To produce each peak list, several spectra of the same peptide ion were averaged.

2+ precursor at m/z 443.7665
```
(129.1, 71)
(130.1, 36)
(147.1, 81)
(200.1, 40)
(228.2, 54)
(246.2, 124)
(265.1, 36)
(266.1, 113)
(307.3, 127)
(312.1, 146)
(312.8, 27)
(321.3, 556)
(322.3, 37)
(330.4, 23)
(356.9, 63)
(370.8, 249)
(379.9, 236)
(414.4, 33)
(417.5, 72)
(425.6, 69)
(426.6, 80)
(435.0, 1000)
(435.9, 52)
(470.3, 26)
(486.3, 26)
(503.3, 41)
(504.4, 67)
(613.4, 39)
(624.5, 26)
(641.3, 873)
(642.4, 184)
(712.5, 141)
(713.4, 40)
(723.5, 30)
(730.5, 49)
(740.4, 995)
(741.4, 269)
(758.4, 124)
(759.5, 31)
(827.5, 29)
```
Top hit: RFISHVK (prob. 98%)
Mods: none | Protein's organism: Rattus norvegicus
Assigned peaks:
m/z 147.1: y1
m/z 228.2: y2-H2O
m/z 246.2: y2
m/z 321.3: b5 2+
m/z 370.8: b6 2+
m/z 435.0: prec-H2O 2+
m/z 470.3: y4
m/z 486.3: b4-H2O
m/z 504.4: b4
m/z 613.4: a5
m/z 641.3: b5
m/z 642.4: b5 13C
m/z 712.5: y6-H2O or a6
m/z 723.5: b6-NH3
m/z 730.5: y6
m/z 740.4: b6
m/z 741.4: b6 13C

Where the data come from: Sample source (organism): Rattus norvegicus. The fragmentation method was CID. Fragment tolerance: 0.5 m/z.